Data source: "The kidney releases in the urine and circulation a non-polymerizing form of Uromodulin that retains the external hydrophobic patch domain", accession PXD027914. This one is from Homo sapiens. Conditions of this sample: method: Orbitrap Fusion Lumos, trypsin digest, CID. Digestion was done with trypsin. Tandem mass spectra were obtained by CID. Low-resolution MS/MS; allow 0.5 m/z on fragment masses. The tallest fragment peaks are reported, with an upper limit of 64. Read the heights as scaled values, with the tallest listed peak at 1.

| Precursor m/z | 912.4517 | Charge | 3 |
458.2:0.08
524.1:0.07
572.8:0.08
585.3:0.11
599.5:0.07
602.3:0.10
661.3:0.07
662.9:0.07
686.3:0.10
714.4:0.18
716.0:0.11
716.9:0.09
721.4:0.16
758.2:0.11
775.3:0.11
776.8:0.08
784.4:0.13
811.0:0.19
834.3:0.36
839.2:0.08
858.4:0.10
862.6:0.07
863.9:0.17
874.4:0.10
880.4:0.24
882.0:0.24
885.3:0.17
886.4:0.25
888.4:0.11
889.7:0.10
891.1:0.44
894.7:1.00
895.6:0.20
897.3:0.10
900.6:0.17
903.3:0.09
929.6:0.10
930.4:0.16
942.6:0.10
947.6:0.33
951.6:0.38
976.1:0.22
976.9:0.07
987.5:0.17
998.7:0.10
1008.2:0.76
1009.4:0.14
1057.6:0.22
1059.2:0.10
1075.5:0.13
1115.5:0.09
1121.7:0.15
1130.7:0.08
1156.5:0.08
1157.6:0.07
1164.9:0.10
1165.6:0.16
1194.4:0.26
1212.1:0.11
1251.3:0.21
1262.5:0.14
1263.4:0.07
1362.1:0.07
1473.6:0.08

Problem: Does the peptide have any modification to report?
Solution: Yes, the peptide has oxidation on M15.

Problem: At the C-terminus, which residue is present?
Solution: K, lysine.

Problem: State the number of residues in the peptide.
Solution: Length: 25 residues.

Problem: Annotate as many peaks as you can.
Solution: y5 (585.3), y6 (714.4), b7 (721.4), b15++ or y22+++ (811.0), b8 or y23+++ (834.3), y16++ or b17-H2O++ (894.7), b17++ (903.3), b9-H2O (929.6), y8 (930.4), y17-H2O++ (942.6), b9 (947.6), y17++ (951.6), y9 (987.5), y18++ (1008.2), y19++ (1057.6), y10 (1115.5), y20++ (1121.7), b22++ (1194.4), y23++ (1251.3), y11 (1262.5), y11 isotope (1263.4)

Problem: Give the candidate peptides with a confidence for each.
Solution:
1. YAATSQVLLPSKDVM(ox)QGTDEHVVCK	99%

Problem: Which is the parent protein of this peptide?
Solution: Immunoglobulin heavy constant mu (IGHM, P01871), residues 65 to 89.

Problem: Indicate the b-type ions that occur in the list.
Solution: b7, b9, b17 and b22.